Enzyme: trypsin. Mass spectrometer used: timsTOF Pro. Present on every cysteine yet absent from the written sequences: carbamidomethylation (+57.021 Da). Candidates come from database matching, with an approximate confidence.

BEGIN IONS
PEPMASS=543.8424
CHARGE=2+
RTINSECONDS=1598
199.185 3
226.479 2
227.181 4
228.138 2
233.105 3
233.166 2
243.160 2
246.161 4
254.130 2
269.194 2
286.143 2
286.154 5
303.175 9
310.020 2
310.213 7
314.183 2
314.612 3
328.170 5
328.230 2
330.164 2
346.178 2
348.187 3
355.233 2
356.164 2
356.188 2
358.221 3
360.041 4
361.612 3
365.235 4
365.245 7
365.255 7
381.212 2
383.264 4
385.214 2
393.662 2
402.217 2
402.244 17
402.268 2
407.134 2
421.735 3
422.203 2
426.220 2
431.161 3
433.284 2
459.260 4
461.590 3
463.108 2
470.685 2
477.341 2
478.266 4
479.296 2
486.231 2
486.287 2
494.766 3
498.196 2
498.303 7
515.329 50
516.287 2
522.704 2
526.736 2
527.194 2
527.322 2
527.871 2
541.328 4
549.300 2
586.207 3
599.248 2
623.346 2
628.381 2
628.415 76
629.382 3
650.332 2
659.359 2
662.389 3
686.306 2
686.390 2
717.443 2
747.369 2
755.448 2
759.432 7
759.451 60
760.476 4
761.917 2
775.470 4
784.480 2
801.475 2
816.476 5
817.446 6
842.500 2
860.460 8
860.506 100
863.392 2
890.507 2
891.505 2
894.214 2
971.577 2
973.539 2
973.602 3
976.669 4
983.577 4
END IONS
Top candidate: LLTMIIVGAR
Confidence: 0.99
PTMs: none | Molecular formula: C49H91N13O12S | Theoretical neutral mass: 1085.6631 Da | Mass error: +6.6 ppm | Intensity explained: 61% | Bonds covered: 7 of 9 | Order taken from the database: G8-R10
Fragment ions:
mz,ion
286.154,y3-NH3
303.175,y3
310.213,b3-H2O
328.170,internal-LTM-H2O
346.178,internal-LTM
383.264,internal-IIVG
385.214,y4-NH3
402.244,y4
459.260,b4
498.303,y5-NH3
515.329,y5
628.415,y6
759.451,y7
842.500,y8-H2O
860.506,y8
973.602,y9